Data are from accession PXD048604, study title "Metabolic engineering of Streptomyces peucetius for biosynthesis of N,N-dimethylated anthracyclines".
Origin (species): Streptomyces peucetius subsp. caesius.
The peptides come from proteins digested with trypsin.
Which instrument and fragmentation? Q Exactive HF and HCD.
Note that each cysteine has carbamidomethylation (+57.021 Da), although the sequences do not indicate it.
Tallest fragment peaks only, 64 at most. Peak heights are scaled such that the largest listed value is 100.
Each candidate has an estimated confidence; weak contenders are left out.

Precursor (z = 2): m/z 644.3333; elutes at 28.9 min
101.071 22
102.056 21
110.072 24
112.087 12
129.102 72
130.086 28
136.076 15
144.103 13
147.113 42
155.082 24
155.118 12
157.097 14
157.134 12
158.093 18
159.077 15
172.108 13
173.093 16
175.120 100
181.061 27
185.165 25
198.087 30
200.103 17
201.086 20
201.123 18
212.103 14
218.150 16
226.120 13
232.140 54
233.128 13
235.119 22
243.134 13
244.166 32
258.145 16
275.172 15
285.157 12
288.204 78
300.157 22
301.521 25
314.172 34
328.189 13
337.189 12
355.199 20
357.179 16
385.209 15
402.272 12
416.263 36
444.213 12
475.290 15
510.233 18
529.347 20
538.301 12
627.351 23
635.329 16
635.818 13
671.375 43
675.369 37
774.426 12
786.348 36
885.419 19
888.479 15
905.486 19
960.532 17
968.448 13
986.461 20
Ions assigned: 147.11 [y1], 275.17 [y2], 475.29 [y4], 675.37 [y6], 774.43 [y7], 888.48 [y8], 200.10 [b2], 129.10 [y1-H2O], 130.09 [y1-NH3], 258.15 [y2-NH3], 101.07 [a1], 172.11 [a2], 635.33 [parent-H2O++], 635.82 [parent-NH3++], 102.06 [E immonium]
Candidate sequences:
1. QAAENVAESLQK: 99%
Chemical formula: C53H90N16O21 | Precursor error: +4.2 ppm | Matched intensity: 24% | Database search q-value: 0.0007 | From protein: Single-stranded DNA-binding protein (OGH68_18500, A0ABY6I8T7) | Location: 62-73 | Neutral mass: 1286.652 Da | Residues whose order the peaks leave open: Q1-A2, A3-E4, A7-E8, S9-L10